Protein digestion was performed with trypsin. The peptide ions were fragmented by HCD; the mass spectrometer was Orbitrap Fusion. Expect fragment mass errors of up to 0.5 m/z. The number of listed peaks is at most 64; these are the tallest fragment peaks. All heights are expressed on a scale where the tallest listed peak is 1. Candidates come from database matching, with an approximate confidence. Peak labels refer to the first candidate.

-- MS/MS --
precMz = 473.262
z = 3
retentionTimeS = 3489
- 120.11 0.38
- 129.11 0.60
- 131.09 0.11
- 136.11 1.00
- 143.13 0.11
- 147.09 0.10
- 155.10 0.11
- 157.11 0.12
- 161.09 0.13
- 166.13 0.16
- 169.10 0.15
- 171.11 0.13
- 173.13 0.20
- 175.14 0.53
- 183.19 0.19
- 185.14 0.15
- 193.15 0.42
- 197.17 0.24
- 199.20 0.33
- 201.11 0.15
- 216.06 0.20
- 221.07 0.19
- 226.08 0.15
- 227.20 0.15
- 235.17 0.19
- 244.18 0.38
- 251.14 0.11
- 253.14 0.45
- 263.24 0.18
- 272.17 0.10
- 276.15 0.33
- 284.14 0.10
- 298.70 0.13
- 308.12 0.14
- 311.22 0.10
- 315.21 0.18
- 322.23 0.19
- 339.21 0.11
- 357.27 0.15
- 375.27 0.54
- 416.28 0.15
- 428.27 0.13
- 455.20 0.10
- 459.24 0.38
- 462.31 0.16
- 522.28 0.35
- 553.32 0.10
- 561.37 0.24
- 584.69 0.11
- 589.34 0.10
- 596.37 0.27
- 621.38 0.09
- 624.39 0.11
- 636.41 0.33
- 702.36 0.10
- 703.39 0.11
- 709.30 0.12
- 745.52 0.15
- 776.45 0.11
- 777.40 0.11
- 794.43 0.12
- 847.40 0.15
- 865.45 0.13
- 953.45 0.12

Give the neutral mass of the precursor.
By the relation M = (m/z − 1.00728) × 3, M is 1416.764 Da.

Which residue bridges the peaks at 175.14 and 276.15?
The two peaks differ by 101.01; this matches threonine (T), residue mass 101.05.

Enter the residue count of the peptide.
13 residues in total.

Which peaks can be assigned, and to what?
ion	m/z
y(1)	175.14
y(2)	276.15
y(3)	375.27
y(4)	522.28
y(5)	636.41
y(7)	794.43
y(8)	865.45
b(3)	357.27
b(5)	553.32
b(6)	624.39
y(1)-H2O	157.11
b(3)-H2O	339.21
imm. F	120.11

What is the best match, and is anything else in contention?
IKDPVAGTNFVTR
Match confidence: secure, 99%
Not ruled out: none

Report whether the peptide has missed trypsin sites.
1; cleavage was missed after K2.

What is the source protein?
VDE lipocalin domain-containing protein (AB1Y20_002435, A0AB34J932), residues 182 to 194.

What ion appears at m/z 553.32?
The m/z 553.32 peak is b(5), meaning the first 5 residues (IKDPV), charge 1+.